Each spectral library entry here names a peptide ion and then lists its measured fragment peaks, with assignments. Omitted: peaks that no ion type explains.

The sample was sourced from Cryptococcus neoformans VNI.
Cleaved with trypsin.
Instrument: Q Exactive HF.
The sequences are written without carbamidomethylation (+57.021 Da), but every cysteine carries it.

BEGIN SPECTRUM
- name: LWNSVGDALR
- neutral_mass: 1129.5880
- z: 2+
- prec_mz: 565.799
72.081 | 51 (V immonium) / 86.097 | 100 (L/I immonium) / 87.056 | 7 (N immonium) / 159.076 | 3 (internal DA-CO) /
159.091 | 11 (W immonium) / 175.118 | 9 (y1) / 187.071 | 3 (internal DA) / 187.107 | 7 (internal SV) /
272.175 | 37 (a2) / 300.170 | 47 (b2) / 301.129 | 5 (internal WN) / 359.239 | 8 (y3) /
414.210 | 6 (b3) / 474.266 | 3 (y4) / 501.244 | 4 (b4) / 509.259 | 3 (y9++) /
531.287 | 32 (y5) / 630.353 | 12 (y6) / 717.385 | 11 (y7) / 831.429 | 19 (y8)
END SPECTRUM
Probability: 99%

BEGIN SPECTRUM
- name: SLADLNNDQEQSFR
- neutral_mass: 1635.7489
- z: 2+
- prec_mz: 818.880
60.045 | 3 (a1) / 86.097 | 32 (L/I immonium) / 101.071 | 7 (Q immonium) / 173.128 | 65 (a2) /
175.119 | 37 (y1) / 201.123 | 100 (b2) / 228.133 | 5 (internal LN) / 229.117 | 5 (internal DL) /
272.160 | 31 (b3) / 300.155 | 12 (internal LAD) / 322.186 | 28 (y2) / 343.160 | 6 (internal DLN) /
369.175 | 18 (b4-H2O) / 387.186 | 75 (b4) / 409.218 | 73 (y3) / 414.196 | 4 (internal ADLN) /
472.275 | 16 (a5) / 482.260 | 15 (b5-H2O) / 500.269 | 21 (b5) / 537.276 | 28 (y4) /
596.299 | 5 (b6-H2O) / 614.312 | 9 (b6) / 666.320 | 16 (y5) / 794.377 | 4 (y6)
END SPECTRUM
Probability: 99%